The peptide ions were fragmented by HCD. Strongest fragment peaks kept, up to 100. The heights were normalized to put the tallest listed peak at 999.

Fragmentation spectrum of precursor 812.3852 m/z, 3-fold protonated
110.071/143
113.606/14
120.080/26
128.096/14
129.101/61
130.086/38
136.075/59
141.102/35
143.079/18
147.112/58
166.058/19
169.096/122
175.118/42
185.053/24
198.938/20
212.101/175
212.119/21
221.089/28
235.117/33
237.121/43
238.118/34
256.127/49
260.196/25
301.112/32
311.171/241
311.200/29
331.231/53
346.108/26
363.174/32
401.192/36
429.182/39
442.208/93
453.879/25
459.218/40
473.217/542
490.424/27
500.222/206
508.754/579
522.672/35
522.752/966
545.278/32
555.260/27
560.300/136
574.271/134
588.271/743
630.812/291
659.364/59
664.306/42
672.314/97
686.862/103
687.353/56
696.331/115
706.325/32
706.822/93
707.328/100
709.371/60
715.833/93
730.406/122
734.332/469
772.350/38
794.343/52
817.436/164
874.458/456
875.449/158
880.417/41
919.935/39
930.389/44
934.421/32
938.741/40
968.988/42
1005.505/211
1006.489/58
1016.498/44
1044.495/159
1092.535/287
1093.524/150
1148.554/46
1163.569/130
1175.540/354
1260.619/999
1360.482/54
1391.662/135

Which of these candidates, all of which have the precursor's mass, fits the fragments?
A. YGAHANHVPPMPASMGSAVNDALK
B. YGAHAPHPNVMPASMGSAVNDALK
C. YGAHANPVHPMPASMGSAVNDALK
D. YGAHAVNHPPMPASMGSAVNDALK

Option B, YGAHAPHPNVMPASMGSAVNDALK. Matched b and y ions per candidate: 24 for A, 27 for B, 24 for C and 24 for D.

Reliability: 99%
Peak annotations:
147.112 y1
260.196 y2
331.231 y3
560.300 y5
659.364 y6
730.406 y7
817.436 y8
874.458 y9
1005.505 y10
1092.535 y11
1163.569 y12
1260.619 y13
630.812 y13(2+)
1391.662 y14
696.331 y14(2+)
919.935 y18(2+)
221.089 b2
429.182 b4
500.222 b5
734.332 b7
473.217 b9(2+)
1044.495 b10
522.752 b10(2+)
1175.540 b11
588.271 b11(2+)
672.314 b13(2+)
715.833 b14(2+)
129.101 y1-H2O
130.086 y1-NH3
706.822 b14-H2O(2+)
772.350 b15-H2O(2+)
401.192 a4
1016.498 a10
141.102 int(AP-CO)
169.096 int(AP)
212.101 int(PN)
235.117 int(PH)
238.118 int(PAS-H2O)
256.127 int(PAS)
301.112 int(NDA)
311.171 int(PNV)
442.208 int(PNVM)
545.278 int(PHPNV)
110.071 imm H
136.075 imm Y
707.328 b14-H2O(2+)+i